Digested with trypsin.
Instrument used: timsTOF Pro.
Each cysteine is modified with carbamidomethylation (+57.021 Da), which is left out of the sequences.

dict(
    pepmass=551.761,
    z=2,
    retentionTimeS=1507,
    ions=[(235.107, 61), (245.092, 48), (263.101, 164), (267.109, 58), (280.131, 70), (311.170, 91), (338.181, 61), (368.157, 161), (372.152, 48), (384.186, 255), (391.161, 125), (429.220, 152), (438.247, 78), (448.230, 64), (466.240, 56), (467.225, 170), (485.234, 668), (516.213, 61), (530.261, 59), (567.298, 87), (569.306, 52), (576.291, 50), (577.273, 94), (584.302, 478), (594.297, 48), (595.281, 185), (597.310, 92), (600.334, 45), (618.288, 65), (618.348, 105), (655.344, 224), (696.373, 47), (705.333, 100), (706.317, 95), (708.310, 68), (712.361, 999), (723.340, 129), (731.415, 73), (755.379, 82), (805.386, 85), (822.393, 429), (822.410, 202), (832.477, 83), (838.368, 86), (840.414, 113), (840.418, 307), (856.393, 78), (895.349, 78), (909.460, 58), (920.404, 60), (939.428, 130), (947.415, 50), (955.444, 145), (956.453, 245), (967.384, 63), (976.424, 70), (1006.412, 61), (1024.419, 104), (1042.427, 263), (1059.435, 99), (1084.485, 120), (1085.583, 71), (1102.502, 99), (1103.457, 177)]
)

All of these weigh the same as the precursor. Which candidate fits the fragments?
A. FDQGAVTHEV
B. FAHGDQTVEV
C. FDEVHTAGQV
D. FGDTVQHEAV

FDQGAVTHEV, listed as A.

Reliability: firm, 99%
Ions assigned: 235.11 a2 | 245.09 b2-H2O | 263.10 b2 | 267.11 internal-HE | 338.18 internal-VTH | 368.16 internal-THE | 372.15 internal-DQGA | 384.19 y3 | 391.16 b3 | 467.23 y4-H2O | 485.23 y4 | 584.30 y5 | 618.29 b6 | 655.34 y6 | 712.36 y7 | 822.41 y8-H2O | 840.42 y8 | 856.39 b8 | 955.44 y9